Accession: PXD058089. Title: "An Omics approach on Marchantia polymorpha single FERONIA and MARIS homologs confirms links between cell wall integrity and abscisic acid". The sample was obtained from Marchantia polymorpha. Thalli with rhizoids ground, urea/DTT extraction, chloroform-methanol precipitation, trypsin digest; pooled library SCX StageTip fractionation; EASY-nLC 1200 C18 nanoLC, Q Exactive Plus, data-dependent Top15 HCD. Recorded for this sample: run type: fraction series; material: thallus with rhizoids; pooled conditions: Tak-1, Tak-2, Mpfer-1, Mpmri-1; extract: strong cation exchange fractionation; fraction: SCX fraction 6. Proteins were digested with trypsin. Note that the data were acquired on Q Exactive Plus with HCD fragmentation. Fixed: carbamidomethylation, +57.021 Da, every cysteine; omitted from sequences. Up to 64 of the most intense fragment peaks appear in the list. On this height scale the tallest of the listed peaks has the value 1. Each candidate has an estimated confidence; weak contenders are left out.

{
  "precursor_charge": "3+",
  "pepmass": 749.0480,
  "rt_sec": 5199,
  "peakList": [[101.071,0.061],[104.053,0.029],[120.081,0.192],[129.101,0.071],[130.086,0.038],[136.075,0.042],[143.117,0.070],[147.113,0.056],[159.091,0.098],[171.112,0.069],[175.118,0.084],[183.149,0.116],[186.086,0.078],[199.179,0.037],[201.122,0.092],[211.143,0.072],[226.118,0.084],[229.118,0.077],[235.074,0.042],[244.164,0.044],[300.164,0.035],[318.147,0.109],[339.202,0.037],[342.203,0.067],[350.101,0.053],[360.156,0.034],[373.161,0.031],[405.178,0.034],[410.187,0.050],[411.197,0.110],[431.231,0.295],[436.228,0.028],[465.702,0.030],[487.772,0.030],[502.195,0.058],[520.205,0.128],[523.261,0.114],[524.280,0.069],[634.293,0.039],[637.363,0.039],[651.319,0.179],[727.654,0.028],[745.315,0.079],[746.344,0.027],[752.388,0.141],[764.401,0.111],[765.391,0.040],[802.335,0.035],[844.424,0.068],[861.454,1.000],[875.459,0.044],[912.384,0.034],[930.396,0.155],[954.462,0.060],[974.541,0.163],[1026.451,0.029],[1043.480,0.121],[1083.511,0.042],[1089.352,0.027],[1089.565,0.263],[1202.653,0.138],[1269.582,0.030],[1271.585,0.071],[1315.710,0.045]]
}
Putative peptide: GLM(ox)SDPQGQIIDLPIQSNFR, 99%
Mods: oxidation on M3 | Elemental formula: C97H157N27O32S | Calculated monoisotopic mass: 2244.1209 Da | Precursor error: +0.6 ppm | Bond coverage: 16 of 19 | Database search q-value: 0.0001 | Protein match: DNA-directed RNA polymerase subunit beta'' (rpoC2, P06274) | Taxon: Marchantia polymorpha | Observed mass: 2244.122 Da
Ions assigned:
- 101.071: imm. Q
- 104.053: imm. M
- 120.081: imm. F
- 143.117: a2
- 171.112: b2
- 175.118: y1
- 183.149: internal LP-CO
- 186.086: internal QG
- 201.122: internal ID-CO
- 211.143: internal LP
- 226.118: internal PQ
- 229.118: internal ID
- 235.074: internal M(ox)S
- 318.147: b3
- 339.202: internal PIQ
- 342.203: internal IID
- 350.101: internal M(ox)SD
- 405.178: b4
- 411.197: internal PQGQ
- 431.231: y7^2
- 436.228: y3
- 487.772: y8^2
- 502.195: b5-H2O
- 520.205: b5
- 523.261: y4
- 524.280: internal PQGQI
- 634.293: y5-NH3
- 637.363: internal PQGQII
- 651.319: y5
- 745.315: b7
- 764.401: y6
- 802.335: b8
- 844.424: y7-NH3
- 861.454: y7
- 912.384: b9-H2O
- 930.396: b9
- 974.541: y8
- 1026.451: b10-NH3
- 1043.480: b10
- 1089.565: y9
- 1202.653: y10
- 1271.585: b12